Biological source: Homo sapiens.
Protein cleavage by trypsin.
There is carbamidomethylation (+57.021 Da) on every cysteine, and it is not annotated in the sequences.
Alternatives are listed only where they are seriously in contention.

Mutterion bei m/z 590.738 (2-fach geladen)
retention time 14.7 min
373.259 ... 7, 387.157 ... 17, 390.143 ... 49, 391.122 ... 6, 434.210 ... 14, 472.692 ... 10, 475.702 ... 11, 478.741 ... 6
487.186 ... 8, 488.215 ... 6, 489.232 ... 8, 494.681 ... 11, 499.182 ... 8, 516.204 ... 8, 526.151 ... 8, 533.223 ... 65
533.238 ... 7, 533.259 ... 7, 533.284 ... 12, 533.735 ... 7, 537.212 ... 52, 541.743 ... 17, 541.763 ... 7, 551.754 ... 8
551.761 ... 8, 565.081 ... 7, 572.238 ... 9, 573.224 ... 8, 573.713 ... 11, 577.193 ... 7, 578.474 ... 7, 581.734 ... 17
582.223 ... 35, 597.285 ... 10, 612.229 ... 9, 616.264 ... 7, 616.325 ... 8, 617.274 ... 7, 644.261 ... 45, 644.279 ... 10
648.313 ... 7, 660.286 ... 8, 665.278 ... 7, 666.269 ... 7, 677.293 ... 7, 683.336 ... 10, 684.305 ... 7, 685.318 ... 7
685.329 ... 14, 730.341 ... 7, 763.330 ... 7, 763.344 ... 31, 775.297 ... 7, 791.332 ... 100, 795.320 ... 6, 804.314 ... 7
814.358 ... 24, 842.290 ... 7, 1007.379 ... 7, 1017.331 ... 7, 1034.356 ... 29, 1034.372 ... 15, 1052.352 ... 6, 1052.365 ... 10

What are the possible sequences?
DDREQFY(+79.97)K (0.99)

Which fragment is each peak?
791.332 -> b6; 533.223 -> y7++; 537.212 -> y3; 390.143 -> y2; 644.261 -> b5; 582.223 -> prec-NH3++; 1034.356 -> b7; 581.734 -> prec-H2O++; 387.157 -> b3; 541.743 -> prec-H3PO4++; 475.702 -> y6++; 516.204 -> b4; 499.182 -> b4-NH3; 616.264 -> a5; 665.278 -> y4; 1017.331 -> b7-NH3

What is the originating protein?
Ubiquitin-conjugating enzyme E2 G2 (UBE2G2, P60604), residues 146 to 153.

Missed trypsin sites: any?
Cleavage did not occur after R3; the total is 1.

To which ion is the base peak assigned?
m/z 791.332, ion b6, the first 6 residues (DDREQF), charge 1+.

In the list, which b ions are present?
b3, b4, b5, b6 and b7.